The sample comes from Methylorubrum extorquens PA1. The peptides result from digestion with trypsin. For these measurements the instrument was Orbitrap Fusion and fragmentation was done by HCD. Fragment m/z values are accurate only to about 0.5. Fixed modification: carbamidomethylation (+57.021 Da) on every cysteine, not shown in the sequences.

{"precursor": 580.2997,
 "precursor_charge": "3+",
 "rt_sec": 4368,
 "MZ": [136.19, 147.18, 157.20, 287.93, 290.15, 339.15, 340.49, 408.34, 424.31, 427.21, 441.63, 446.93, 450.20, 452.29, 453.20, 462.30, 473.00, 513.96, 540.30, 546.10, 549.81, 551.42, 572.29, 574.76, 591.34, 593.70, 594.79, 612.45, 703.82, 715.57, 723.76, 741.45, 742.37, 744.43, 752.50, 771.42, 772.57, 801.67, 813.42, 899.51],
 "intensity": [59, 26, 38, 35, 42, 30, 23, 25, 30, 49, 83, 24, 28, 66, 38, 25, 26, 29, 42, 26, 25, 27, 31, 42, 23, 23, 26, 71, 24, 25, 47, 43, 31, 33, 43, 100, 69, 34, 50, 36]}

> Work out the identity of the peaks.
y1 +K = 147.18, y5 = 551.42, y7 +GY = 771.42, y8 +Q = 899.51, y8++ = 450.20, b4 = 339.15, b6 +LC = 612.45, b7 +E = 741.45, b11++ = 594.79, b14-H2O++ = 752.50, a5 = 424.31, y4 or b5 = 452.29, imm(Y) = 136.19

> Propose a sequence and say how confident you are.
{"GPIALCEVQGYVYAAK": "near certain"}

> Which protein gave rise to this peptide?
Amylo-alpha-1,6-glucosidase (KEC54_09320, A0AAX3WLM8), residues 506 to 521; it is shared, with other genes numbering 2.

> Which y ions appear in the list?
y1, y5, y7 and y8.

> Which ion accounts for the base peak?
Assignment for m/z 771.42: y7, i.e. the last 7 residues (GYVYAAK), charge 1+.